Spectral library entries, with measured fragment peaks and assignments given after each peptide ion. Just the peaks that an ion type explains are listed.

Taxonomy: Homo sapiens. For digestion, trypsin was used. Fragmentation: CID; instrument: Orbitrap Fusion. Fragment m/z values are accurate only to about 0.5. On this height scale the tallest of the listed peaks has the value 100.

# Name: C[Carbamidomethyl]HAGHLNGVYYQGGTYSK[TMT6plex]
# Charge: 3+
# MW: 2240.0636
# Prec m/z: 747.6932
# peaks
(376.21,17) (y1)
(463.28,66) (y2)
(473.61,7) (b9^2+)
(485.20,8) (y7^2+)
(555.30,22) (b10^2+)
(626.33,46) (y3)
(636.66,16) (b11^2+)
(648.39,17) (y9^2+)
(700.88,100) (b12^2+)
(727.30,18) (y4)
(729.27,30) (b13^2+)
(741.64,47) (precursor-H2O^3+)
(757.88,17) (b14^2+)
(766.41,8) (y5-H2O)
(784.40,16) (y5)
(799.51,31) (b15-H2O^2+)
(808.41,40) (b15^2+)
(823.38,13) (y6-H2O)
(841.40,52) (y6)
(842.40,10) (y6 13C)
(880.94,39) (b16-H2O^2+)
(889.95,53) (b16^2+)
(924.35,10) (b17-H2O^2+)
(933.47,23) (b17^2+)
(946.41,23) (b9)
(969.50,10) (y7)
(972.57,6) (y16^2+)
(1109.37,13) (b10)
(1132.57,7) (y8)
(1272.53,11) (b11)
$$$$
Match confidence: firm, 98%

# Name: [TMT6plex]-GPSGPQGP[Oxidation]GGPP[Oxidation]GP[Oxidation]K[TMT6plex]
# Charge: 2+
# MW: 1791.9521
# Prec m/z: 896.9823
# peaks
(471.25,12) (b3)
(489.28,17) (y2)
(528.27,19) (b4)
(546.29,17) (y3)
(659.33,32) (y4)
(738.41,12) (y5-H2O)
(753.49,58) (b6)
(754.37,11) (b6 13C)
(756.35,67) (y5)
(757.32,7) (y5 13C)
(810.38,39) (b7)
(811.35,7) (b7 13C)
(813.42,18) (y6)
(870.30,7) (y7)
(888.07,41) (precursor-H2O^2+)
(965.52,6) (y8-H2O)
(980.41,17) (b9)
(983.48,37) (y8)
(1009.50,9) (a10)
(1037.44,100) (b10)
(1038.38,17) (b10 13C)
(1040.50,41) (y9)
(1041.44,8) (y9 13C)
(1134.54,15) (b11)
(1265.62,21) (y11)
(1304.58,31) (b13)
(1322.59,16) (y12)
(1506.64,8) (y14)
$$$$
Match confidence: good, 90%